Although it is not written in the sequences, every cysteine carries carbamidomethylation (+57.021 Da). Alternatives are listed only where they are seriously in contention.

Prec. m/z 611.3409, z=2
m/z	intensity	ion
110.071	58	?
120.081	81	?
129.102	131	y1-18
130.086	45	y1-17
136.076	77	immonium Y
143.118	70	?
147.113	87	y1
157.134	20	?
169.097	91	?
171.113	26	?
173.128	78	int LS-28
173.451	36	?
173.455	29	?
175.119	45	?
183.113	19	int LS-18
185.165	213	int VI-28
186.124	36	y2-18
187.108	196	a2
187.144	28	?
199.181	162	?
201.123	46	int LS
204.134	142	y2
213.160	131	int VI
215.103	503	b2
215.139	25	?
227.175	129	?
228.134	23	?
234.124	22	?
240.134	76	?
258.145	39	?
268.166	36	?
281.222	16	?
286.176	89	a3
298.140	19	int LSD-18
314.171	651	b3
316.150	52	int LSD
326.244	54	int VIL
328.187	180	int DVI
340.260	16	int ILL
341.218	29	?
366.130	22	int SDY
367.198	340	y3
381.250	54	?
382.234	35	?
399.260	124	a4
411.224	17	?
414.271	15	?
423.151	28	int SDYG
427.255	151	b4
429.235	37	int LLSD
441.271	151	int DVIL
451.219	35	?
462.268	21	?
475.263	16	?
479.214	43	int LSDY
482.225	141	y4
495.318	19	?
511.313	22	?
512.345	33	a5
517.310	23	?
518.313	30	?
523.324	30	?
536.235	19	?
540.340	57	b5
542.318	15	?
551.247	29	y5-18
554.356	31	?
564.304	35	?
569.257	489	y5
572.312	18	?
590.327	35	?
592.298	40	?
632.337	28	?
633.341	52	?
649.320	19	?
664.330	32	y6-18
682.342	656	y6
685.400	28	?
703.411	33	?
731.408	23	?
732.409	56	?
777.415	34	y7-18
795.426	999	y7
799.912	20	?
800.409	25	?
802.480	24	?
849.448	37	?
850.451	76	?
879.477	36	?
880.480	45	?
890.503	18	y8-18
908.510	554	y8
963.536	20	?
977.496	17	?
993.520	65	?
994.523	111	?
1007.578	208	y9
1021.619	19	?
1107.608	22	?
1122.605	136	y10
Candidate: VDVILLSDYGK (99%)
Modified residues: none | Theoretical neutral mass: 1220.6653 Da | Share of listed intensity explained: 75% | Protein: Bifunctional protein HldE (hldE, A0AA86DYX6) | Residues the ladder does not order: none
Probably co-isolated: IINFVDTAGLR [z=2] - y1 = 175.119, b2 = 227.175, b3 = 341.218, y5 = 517.310, y6 = 632.337, y7 = 731.408

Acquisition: The study covers Sulfurospirillum multivorans and Sulfurospirillum cavolei NBRC 109482. Proteins were proteolysed with trypsin. Precursors were fragmented using HCD; instrument: Orbitrap Fusion.